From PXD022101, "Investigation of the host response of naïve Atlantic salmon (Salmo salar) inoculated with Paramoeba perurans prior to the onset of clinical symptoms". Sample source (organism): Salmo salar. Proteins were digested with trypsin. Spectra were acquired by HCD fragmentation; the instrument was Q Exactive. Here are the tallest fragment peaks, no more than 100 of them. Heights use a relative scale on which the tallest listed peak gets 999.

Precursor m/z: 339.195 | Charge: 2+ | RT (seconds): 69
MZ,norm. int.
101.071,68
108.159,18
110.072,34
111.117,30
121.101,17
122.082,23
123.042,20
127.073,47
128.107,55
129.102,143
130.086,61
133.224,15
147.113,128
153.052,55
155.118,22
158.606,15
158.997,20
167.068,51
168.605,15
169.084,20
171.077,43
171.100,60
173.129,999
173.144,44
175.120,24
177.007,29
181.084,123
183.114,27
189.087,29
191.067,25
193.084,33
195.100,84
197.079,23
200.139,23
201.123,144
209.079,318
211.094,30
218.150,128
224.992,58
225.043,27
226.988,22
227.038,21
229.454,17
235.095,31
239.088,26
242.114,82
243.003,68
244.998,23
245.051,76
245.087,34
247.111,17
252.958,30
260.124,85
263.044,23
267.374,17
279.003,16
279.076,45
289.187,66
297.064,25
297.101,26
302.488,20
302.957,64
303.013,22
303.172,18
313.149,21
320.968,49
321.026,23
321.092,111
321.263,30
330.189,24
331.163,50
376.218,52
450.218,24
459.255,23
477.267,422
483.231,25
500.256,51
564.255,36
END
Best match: TVTSAAK (prob. 98%)
Formula: C28H52N8O11; Theoretical neutral mass: 676.3756 Da; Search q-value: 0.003; Protein: Leucine-rich repeat-containing protein DDB_G0290503 isoform X1 (LOC106569441, A0ABM3CUI0); Observed mass: 676.375 Da; Order not fixed by the main ion series: T1-V2
Peak assignments:
147.113	y1 +K
218.150	y2 +A
289.187	y3 +A
376.218	y4 +S
477.267	y5 +T
201.123	b2 +TV
129.102	y1-H2O
130.086	y1-NH3
200.139	y2-H2O
459.255	y5-H2O
183.114	b2-H2O
173.129	a2
330.189	precursor-H2O(2+)
171.077	TS-H2O internal
189.087	TS internal
242.114	TSA-H2O internal
260.124	TSA internal
331.163	TSAA internal